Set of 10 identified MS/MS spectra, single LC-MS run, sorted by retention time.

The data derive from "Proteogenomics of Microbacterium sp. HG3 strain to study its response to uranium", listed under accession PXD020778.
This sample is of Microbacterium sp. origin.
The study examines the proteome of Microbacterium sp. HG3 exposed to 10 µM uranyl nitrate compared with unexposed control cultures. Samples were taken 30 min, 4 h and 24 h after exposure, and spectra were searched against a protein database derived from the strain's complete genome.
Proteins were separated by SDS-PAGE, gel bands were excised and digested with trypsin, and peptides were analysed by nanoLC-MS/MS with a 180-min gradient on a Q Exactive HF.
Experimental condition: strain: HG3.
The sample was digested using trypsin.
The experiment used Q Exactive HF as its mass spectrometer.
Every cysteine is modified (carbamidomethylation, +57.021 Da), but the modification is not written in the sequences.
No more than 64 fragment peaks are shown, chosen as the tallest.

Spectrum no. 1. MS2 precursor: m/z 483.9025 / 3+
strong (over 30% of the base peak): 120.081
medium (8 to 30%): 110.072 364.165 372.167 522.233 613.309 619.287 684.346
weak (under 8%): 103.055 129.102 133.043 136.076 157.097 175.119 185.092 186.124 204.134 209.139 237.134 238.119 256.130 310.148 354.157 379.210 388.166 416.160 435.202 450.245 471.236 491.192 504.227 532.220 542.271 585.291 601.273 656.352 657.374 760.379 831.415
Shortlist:
* AYHVAAAFPSACGK | 0.99
Calculated mass: 1448.6871 Da | Order not fixed by the main ion series: A1-H3, G13-K14
Ion assignments: y2 204.13, y3 364.17, y4 435.20, y5 522.23, y6 619.29, y6 2+ 310.15, b3 372.17, b4 471.24, b5 542.27, b6 613.31, b7 684.35, b8 831.42, y1-H2O 129.10, y2-H2O 186.12, y5-H2O 504.23, y6-H2O 601.27, b3-H2O 354.16, a7 656.35, PS-CO internal 157.10, PS internal 185.09, HV-CO internal 209.14, HV internal 237.13, PSA-H2O internal 238.12, PSA internal 256.13, HVAA internal 379.21, PSAC internal 416.16, Imm-H 110.07, Imm-F 120.08, Imm-C(cam) 133.04, Imm-Y 136.08

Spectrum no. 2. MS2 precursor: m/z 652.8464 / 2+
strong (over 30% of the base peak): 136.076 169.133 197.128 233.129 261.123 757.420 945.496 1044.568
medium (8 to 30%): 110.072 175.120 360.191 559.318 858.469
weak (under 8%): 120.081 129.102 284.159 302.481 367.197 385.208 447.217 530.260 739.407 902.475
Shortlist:
* YPVSTPTPTVSR | 0.99
Calculated mass: 1303.6772 Da | Order not fixed by the main ion series: Y1-P2, P6-T7, P8-S11
Ion assignments: y1 175.12, y5 559.32, y7 757.42, y8 858.47, y9 945.50, y10 1044.57, b2 261.12, b3 360.19, b4 447.22, y7-H2O 739.41, b5-H2O 530.26, a2 233.13, PV-CO internal 169.13, PV internal 197.13, PVS internal 284.16, PVST internal 385.21, Imm-Y 136.08

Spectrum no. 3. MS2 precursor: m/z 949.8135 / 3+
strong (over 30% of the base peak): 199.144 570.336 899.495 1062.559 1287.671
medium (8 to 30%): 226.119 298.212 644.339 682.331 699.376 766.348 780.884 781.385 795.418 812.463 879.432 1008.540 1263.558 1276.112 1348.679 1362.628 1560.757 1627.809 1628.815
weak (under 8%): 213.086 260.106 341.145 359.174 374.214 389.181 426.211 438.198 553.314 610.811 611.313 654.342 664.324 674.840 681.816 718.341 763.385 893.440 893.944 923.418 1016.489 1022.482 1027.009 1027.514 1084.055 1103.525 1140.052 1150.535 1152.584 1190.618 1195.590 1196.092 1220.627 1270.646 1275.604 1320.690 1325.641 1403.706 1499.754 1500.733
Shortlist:
* VVVCSHLGRPDGAPDPQYSLEPVAQR | 0.99
Calculated mass: 2846.4134 Da | Order not fixed by the main ion series: S5-H6, G8-R9, P10-D11, G12-A13, P14-D15, P22-V23, A24-R26
Ion assignments: y3 374.21, y5 570.34, y6 699.38, y7 812.46, y8 899.50, y9 1062.56, y10 1190.62, y11 1287.67, y11 2+ 644.34, y13 1499.75, y15 1627.81, y19 2+ 1027.01, y22 2+ 1195.59, y23 2+ 1275.60, b2 199.14, b3 298.21, b6 682.33, b7 795.42, b9 1008.54, b11 1220.63, b11 2+ 610.81, b13 1348.68, b13 2+ 674.84, b15 1560.76, b15 2+ 780.88, b17 2+ 893.44, y5-NH3 553.31, y11-NH3 1270.65, b6-H2O 664.32, a6 654.34, a13 1320.69, PD internal 213.09, PQ internal 226.12, VC internal 260.11, DPQ internal 341.15, VVC internal 359.17, PQY internal 389.18, GRPD internal 426.21, PDPQ internal 438.20, PQYSLE internal 718.34, b11 2+ M+1 611.31, b15 2+ M+1 781.39, b17 2+ M+1 893.94, y19 2+ M+1 1027.51, y22 2+ M+1 1196.09, y15 M+1 1628.82

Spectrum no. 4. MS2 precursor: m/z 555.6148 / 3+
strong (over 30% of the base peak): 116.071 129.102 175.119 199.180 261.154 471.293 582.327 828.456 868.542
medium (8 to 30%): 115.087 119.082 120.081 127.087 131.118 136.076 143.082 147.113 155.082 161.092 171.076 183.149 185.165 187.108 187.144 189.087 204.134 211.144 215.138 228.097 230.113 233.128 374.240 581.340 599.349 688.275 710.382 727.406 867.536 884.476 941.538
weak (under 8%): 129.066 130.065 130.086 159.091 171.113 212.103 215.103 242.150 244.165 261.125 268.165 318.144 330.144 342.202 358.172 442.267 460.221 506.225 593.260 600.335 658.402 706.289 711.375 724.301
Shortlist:
* STGPYSMITQQPLGGK | 0.99
Calculated mass: 1663.8240 Da | Order not fixed by the main ion series: S1-T2, G3-Y5
Ion assignments: y1 147.11, y2 204.13, y3 261.15, y4 374.24, y5 471.29, y6 599.35, y7 727.41, y8 828.46, y9 941.54, b2 189.09, b5 506.23, b6 593.26, b7 724.30, y1-H2O 129.10, y1-NH3 130.09, y2-NH3 187.11, y6-NH3 582.33, b2-H2O 171.08, b3-H2O 228.10, b7-H2O 706.29, a2 161.09, GP-CO internal 127.09, GP internal 155.08, LG internal 171.11, PL-CO internal 183.15, IT-CO internal 187.14, PL internal 211.14, TQ-H2O internal 212.10, IT internal 215.14, TQ internal 230.11, PY-CO internal 233.13, PY internal 261.13, PLG internal 268.17, GPY internal 318.14, TQQ internal 358.17, Imm-Y 136.08

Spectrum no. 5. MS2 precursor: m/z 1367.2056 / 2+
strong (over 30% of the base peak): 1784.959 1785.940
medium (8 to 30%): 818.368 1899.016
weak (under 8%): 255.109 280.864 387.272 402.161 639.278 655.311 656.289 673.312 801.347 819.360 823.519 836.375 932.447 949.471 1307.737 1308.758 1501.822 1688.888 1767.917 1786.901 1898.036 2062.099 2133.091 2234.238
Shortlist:
* NGTEVTAYIPGEGHNLQEHSLVLVR | 0.90
Calculated mass: 2732.3882 Da | Order not fixed by the main ion series: N1-E4, V5-A7, P10-E12, G13-H14, N15-E18, H19-V22, L23-R25
Ion assignments: y3 387.27, y7 823.52, y11 1307.74, y13 1501.82, y16 1784.96, y17 1898.04, b4 402.16, b7 673.31, b8 836.38, b9 949.47, y16-NH3 1767.92, b3-H2O 255.11, b7-H2O 655.31, b7-NH3 656.29, b8-H2O 818.37, b8-NH3 819.36, b9-NH3 932.45

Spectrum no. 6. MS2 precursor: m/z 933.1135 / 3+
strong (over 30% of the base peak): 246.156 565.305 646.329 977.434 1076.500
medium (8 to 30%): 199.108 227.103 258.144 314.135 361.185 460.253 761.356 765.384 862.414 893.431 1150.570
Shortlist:
* SAVPESPSPGLGAPTTGGSAVDTDWVDAR | 0.90
Calculated mass: 2796.3202 Da | Order not fixed by the main ion series: S1-V3, P4-A13, P14-A20, A28-R29
Ion assignments: y2 246.16, y3 361.19, y4 460.25, y5 646.33, y6 761.36, y7 862.41, y8 977.43, y9 1076.50, b3 258.14, b13 1150.57, PT internal 199.11, PE internal 227.10, PES internal 314.14

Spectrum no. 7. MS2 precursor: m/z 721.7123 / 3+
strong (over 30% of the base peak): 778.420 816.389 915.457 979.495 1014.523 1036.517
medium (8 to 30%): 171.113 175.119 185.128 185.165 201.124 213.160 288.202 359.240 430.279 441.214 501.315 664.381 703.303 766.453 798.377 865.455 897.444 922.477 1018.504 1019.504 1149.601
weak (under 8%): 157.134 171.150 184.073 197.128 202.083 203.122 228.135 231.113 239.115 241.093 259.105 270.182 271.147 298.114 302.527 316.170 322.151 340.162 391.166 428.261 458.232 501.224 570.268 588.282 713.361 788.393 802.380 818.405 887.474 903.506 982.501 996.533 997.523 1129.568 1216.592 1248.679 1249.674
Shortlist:
* TTHTFDIVVLGGGSGGYAAALR | 0.99
Calculated mass: 2162.1120 Da | Order not fixed by the main ion series: T1-H3
Ion assignments: y1 175.12, y2 288.20, y3 359.24, y4 430.28, y5 501.32, y6 664.38, y8 778.42, y9 865.46, y10 922.48, y11 979.50, y12 1036.52, y13 1149.60, y14 1248.68, b3 340.16, b4 441.21, b5 588.28, b6 703.30, b7 816.39, b8 915.46, b8 2+ 458.23, b9 1014.52, y12-H2O 1018.50, b3-H2O 322.15, b5-H2O 570.27, b7-H2O 798.38, b8-H2O 897.44, a7 788.39, AL-CO internal 157.13, LG internal 171.11, GGS-H2O internal 184.07, AL internal 185.13, IV-CO internal 185.17, GGS internal 202.08, IV internal 213.16, LGG internal 228.14, TH internal 239.12, GGGS internal 259.11, VLG internal 270.18, y12-H2O M+1 1019.50, y14 M+1 1249.67

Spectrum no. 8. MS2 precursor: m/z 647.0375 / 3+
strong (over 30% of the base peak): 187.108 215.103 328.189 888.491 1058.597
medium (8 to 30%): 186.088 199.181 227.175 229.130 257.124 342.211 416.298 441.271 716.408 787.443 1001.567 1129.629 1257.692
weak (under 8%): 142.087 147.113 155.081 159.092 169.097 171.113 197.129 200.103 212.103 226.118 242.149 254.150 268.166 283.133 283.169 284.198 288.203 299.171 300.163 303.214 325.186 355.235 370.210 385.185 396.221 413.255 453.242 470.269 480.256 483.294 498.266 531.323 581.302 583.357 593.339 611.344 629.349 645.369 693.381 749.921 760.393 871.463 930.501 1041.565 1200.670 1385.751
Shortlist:
* DVLIIGAGAAGLTAANDLRK | 0.99
Calculated mass: 1938.0898 Da | Order not fixed by the main ion series: D1-V2, G6-A7
Ion assignments: y1 147.11, y2 303.21, y3 416.30, y4 531.32, y5 645.37, y6 716.41, y7 787.44, y8 888.49, y9 1001.57, y10 1058.60, y11 1129.63, y12 1200.67, y13 1257.69, y13 2+ 629.35, y15 1385.75, y15 2+ 693.38, y16 2+ 749.92, b2 215.10, b3 328.19, b4 441.27, y8-NH3 871.46, y10-NH3 1041.57, a2 187.11, IG internal 171.11, AN internal 186.09, LI-CO internal 199.18, AGA internal 200.10, LI internal 227.18, IGA internal 242.15, AAN internal 257.12, IIG internal 284.20, IGAG internal 299.17, IIGA internal 355.24

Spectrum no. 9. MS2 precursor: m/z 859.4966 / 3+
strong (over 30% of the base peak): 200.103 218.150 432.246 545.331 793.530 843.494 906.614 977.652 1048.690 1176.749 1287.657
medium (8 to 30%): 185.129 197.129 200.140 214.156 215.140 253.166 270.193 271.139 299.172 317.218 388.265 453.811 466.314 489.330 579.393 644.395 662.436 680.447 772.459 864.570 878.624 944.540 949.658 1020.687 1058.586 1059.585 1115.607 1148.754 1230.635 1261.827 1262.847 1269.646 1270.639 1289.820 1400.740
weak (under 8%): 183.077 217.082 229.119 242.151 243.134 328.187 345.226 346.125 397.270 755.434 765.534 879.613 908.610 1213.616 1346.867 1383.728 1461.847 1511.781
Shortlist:
* IRPVLTLLAAQLGDGNTAQVIDVAK | 0.99
Calculated mass: 2575.4697 Da | Order not fixed by the main ion series: I1-R2, P3-V4, A24-K25
Ion assignments: y2 218.15, y3 317.22, y4 432.25, y5 545.33, y6 644.40, y7 772.46, y8 843.49, y9 944.54, y10 1058.59, y11 1115.61, y12 1230.64, y13 1287.66, y14 1400.74, b2 270.19, b4 466.31, b5 579.39, b6 680.45, b7 793.53, b7 2+ 397.27, b8 906.61, b8 2+ 453.81, b9 977.65, b9 2+ 489.33, b10 1048.69, b11 1176.75, y2-H2O 200.14, y7-NH3 755.43, y12-NH3 1213.62, y13-H2O 1269.65, y13-NH3 1270.64, y15-NH3 1511.78, b2-NH3 253.17, b6-H2O 662.44, b7-H2O 2+ 388.27, a7 765.53, a8 878.62, a9 949.66, a11 1148.75, LA internal 185.13, PV internal 197.13, AQ internal 200.10, QL-CO internal 214.16, LT internal 215.14, ID internal 229.12, QL internal 242.15, AAQ internal 271.14, QLG internal 299.17, VID internal 328.19, y10 M+1 1059.59

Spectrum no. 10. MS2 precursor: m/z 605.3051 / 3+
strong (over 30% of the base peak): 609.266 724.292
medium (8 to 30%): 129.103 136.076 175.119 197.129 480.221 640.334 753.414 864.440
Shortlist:
* (-17.03)-QLPDKAIDLIDESMSR | 0.90
Calculated mass: 1812.8928 Da | Order not fixed by the main ion series: Q1-D8, S13-S15
Ion assignments: y1 175.12, y4 480.22, y5 609.27, y6 724.29, b8 864.44, a2 197.13